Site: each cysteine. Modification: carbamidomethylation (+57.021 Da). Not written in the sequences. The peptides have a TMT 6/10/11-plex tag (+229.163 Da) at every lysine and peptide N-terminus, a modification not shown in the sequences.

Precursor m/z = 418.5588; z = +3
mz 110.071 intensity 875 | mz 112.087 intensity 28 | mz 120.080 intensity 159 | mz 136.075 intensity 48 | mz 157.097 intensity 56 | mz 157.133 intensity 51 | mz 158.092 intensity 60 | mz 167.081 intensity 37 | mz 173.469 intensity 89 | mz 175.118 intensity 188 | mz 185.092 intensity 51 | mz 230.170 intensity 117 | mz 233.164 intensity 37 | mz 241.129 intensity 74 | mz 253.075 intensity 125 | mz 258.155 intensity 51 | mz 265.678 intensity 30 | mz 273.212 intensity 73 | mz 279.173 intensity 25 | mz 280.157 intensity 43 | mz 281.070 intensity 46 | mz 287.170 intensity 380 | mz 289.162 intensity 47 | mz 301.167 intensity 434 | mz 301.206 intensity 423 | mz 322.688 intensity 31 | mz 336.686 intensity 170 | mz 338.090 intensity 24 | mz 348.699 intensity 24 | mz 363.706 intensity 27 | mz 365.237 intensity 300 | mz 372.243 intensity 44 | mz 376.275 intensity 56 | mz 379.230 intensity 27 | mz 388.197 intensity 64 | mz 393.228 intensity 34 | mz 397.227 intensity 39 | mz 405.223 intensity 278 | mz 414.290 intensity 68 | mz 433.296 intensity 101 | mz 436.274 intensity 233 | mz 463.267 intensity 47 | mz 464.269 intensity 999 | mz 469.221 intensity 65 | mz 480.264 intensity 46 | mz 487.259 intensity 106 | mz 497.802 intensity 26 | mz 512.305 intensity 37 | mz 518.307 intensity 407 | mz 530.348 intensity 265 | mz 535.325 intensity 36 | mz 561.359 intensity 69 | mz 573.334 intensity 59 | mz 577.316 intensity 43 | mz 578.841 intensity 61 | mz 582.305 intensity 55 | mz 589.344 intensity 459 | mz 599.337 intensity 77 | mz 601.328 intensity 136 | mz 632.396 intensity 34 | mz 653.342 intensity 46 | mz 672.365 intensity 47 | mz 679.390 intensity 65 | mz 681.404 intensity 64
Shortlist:
1. AYHALFM[Oxidation]R	99%
Error: -3.5 ppm; Cleavages seen: 6 of 7; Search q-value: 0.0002; Taxon: Chaetomium thermophilum; Precursor neutral mass: 1252.655 Da; Order not shown by the fragments: F6-M7
Labelled peaks: 175.118: y1 | 469.221: y3 | 582.305: y4 | 653.342: y5 | 301.206: b1 | 464.269: b2 | 601.328: b3 | 301.167: b3^2 | 672.365: b4 | 336.686: b4^2 | 393.228: b5^2 | 158.092: y1-NH3 | 258.155: y2-CH4SO | 405.223: y3-CH4SO | 518.307: y4-CH4SO | 589.344: y5-CH4SO | 273.212: a1 | 436.274: a2 | 573.334: a3 | 397.227: prec-CH4SO^3 | 110.071: Imm-H | 112.087: Imm-R-NH3 | 120.080: Imm-F | 136.075: Imm-Y | 230.170: whole tag

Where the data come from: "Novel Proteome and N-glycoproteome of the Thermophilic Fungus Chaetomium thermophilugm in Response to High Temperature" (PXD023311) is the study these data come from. The sample analysed here came from Thermochaetoides thermophila. The peptides come from proteins digested with trypsin. Instrument: Q Exactive Plus, HCD.